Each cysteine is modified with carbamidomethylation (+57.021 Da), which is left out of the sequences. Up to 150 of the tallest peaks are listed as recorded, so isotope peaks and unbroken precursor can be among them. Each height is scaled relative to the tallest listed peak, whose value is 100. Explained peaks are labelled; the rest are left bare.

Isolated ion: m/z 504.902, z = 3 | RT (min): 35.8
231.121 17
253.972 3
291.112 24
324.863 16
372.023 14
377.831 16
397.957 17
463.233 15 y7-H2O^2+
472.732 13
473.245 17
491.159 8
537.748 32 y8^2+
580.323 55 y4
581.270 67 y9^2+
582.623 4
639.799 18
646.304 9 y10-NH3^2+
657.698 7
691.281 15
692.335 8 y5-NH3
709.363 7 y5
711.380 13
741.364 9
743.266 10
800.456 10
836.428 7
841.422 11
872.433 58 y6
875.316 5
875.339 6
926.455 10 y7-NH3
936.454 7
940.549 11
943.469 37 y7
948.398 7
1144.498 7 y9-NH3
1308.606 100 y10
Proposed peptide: GFFSMAYEYNKR
P(correct): 99%
Molecular formula: C70H97N17O19S | Share of listed intensity explained: 59% | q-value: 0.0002

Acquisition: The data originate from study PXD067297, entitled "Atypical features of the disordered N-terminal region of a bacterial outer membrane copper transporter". The biological source of the sample is Caulobacter vibrioides NA1000. Sample details: strain: NA1000; medium: PYE. Proteins were proteolysed with trypsin. What were the spectra measured on? timsTOF Pro.